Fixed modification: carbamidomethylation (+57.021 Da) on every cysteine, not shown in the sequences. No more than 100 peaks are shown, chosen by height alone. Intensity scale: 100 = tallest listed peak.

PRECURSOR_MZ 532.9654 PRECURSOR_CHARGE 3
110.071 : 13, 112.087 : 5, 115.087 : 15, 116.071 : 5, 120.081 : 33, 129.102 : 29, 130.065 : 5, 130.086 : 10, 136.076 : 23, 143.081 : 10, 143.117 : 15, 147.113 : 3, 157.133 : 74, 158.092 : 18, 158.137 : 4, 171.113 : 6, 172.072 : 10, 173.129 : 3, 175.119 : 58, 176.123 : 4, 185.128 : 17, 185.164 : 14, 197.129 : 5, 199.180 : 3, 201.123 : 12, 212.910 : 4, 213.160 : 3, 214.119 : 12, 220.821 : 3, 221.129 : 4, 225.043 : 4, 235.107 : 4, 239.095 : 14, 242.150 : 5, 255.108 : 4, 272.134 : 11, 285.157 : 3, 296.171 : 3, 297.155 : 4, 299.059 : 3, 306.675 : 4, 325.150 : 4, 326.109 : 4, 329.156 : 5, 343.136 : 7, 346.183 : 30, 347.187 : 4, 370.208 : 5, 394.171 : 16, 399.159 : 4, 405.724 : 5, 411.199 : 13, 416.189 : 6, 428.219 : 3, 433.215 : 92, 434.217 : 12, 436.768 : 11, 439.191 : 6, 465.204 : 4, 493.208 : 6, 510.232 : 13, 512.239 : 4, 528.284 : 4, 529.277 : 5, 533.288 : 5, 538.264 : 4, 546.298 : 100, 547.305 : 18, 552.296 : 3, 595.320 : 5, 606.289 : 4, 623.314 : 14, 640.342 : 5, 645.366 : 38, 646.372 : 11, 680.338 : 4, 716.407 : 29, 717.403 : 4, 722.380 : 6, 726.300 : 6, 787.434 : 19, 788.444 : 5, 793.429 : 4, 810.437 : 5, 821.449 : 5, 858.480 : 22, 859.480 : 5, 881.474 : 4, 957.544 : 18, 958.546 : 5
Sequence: AINGNGIVAAAVLSGNR [confident]
Precursor error: +0.0 ppm
Matched intensity: 72%
Protein match: Aconitate hydratase (SAMN04488557_3272, A0A1I7NSK1)
Precursor neutral mass: 1595.874 Da
Order not fixed by the main ion series: A1-I2, N3-I7, G15-N16
Explained peaks: 112.09 -> imm(R-NH3), 115.09 -> AA-CO internal, 143.08 -> AA internal, 143.12 -> GI-CO internal, 157.13 -> a2, 158.09 -> y1-NH3, 158.14 -> a2 isotope, 171.11 -> GI internal, 172.07 -> NG internal, 173.13 -> LS-CO internal, 175.12 -> y1, 176.12 -> y1 isotope, 185.13 -> b2, 185.16 -> IV-CO internal, 201.12 -> LS internal, 213.16 -> IV internal, 214.12 -> AAA internal, 242.15 -> VAA internal, 272.13 -> y2-NH3, 285.16 -> ING internal, 329.16 -> y3-NH3, 343.14 -> NGNG internal, 346.18 -> y3, 347.19 -> y3 isotope, 416.19 -> y4-NH3, 433.22 -> y4, 434.22 -> y4 isotope, 510.23 -> b6-NH3, 528.28 -> y5-H2O, 529.28 -> y5-NH3, 546.30 -> y5, 547.31 -> y5 isotope, 623.31 -> b7-NH3, 640.34 -> b7, 645.37 -> y6, 646.37 -> y6 isotope, 716.41 -> y7, 722.38 -> b8-NH3, 787.43 -> y8, 788.44 -> y8 isotope, 793.43 -> b9-NH3, 810.44 -> b9, 858.48 -> y9, 859.48 -> y9 isotope, 881.47 -> b10, 957.54 -> y10, 958.55 -> y10 isotope

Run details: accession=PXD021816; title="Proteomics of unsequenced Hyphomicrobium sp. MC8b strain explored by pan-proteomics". The material is from Hyphomicrobium sp. MC8b. Experimental condition: strain: MC8b; material: cells; medium: mineral minimal medium; time: exponential phase; genome: PRJEB40967. Digestion was done with trypsin. The spectra were recorded on Q Exactive HF.